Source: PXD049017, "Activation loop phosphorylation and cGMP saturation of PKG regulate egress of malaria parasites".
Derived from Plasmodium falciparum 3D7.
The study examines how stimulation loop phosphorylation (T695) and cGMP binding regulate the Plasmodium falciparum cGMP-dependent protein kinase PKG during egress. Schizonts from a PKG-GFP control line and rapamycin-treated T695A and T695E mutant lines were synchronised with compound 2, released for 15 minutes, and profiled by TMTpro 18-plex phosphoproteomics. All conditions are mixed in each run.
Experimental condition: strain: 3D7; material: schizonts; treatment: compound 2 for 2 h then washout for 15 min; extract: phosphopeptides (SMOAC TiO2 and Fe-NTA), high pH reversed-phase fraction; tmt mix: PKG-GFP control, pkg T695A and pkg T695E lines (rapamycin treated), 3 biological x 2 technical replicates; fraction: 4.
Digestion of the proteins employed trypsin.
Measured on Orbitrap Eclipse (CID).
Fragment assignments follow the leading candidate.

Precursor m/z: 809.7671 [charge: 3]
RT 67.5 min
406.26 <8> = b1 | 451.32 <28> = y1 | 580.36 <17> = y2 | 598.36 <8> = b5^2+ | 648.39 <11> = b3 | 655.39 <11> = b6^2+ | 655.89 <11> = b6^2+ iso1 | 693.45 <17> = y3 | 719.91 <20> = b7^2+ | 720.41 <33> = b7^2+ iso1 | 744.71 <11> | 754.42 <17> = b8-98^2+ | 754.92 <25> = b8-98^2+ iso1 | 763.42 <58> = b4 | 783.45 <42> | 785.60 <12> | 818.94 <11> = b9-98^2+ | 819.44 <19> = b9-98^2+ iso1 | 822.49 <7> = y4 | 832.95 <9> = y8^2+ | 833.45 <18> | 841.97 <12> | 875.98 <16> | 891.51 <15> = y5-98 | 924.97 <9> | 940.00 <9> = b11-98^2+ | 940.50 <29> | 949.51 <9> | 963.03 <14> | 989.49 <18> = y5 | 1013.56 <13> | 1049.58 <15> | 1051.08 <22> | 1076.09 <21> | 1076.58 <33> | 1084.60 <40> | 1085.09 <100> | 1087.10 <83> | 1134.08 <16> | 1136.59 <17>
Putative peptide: [+304.2071]-TIEDK[+304.2071]NES[+79.9663]ELEK[+304.2071] (99%)
Formula: C83[13C]21H175N18[15N]6O38P | Monoisotopic mass: 2426.2763 Da | Precursor error: +1.3 ppm | Matched intensity: 40% | Bonds covered: 10 of 11 | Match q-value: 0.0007 | Protein: Uncharacterized protein (PF3D7_1327300, A0A5K1K8E0) | Measured neutral mass: 2426.279 Da | Residues whose order the peaks leave open: I2-E3